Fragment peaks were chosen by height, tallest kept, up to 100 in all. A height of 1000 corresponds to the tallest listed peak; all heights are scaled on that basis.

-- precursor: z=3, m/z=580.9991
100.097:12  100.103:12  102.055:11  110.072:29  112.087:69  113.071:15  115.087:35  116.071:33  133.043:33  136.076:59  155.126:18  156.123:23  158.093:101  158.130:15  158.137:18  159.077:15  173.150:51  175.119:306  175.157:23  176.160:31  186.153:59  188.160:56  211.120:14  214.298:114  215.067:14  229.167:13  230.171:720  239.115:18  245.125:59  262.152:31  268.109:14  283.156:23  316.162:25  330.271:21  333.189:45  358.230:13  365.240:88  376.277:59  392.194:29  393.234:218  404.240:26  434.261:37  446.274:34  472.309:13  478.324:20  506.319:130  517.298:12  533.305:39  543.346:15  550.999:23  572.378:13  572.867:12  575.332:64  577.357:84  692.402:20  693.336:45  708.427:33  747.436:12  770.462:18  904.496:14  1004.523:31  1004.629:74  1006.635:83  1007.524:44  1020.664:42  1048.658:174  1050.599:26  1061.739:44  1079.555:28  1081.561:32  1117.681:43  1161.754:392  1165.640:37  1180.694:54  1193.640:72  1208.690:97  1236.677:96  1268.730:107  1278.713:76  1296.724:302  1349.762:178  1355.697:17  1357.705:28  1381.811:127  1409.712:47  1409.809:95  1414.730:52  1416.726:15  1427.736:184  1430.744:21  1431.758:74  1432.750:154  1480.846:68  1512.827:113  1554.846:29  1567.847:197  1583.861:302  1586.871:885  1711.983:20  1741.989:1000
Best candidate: [TMT6plex]-YLANK[TMT6plex]C[Carbamidomethyl]SIASR (99%)
Modifications: a TMT 6/10/11-plex tag on the N-terminus, a TMT 6/10/11-plex tag on K5 and carbamidomethylation on C6; Molecular formula: C70[13C]8H131N19[15N]2O21S; Monoisotopic mass: 1739.9758 Da; Precursor error: -0.2 ppm; Bond coverage: 10 of 10
Marked peaks:
- 175.119: y1
- 262.152: y2
- 333.189: y3
- 446.274: y4
- 533.305: y5
- 693.336: y6
- 1050.599: y7
- 393.234: b1
- 506.319: b2
- 577.357: b3
- 1048.658: b5
- 1208.690: b6
- 158.093: y1-NH3
- 245.125: y2-NH3
- 316.162: y3-NH3
- 365.240: a1
- 478.324: a2
- 1020.664: a5
- 1180.694: a6
- 112.087: imm R-NH3
- 133.043: imm C(cam)
- 136.076: imm Y
- 230.171: tag ion

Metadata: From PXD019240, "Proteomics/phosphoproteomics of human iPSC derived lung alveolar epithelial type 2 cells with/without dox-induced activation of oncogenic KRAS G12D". Sample species: Homo sapiens. Sample conditions: strain: iPSC line with NKX2-1 GFP and SFTPC tdTomato reporters; material: iPSC-derived alveolar epithelial type 2 cells; genotype: doxycycline-inducible KRAS G12D in AAVS1; extract: whole proteome; tmt mix: doxycycline vs vehicle. Proteins were subjected to digestion with trypsin. The measurements were made on Q Exactive HF-X. The software merged each recognised isotope cluster into one peak at charge 1.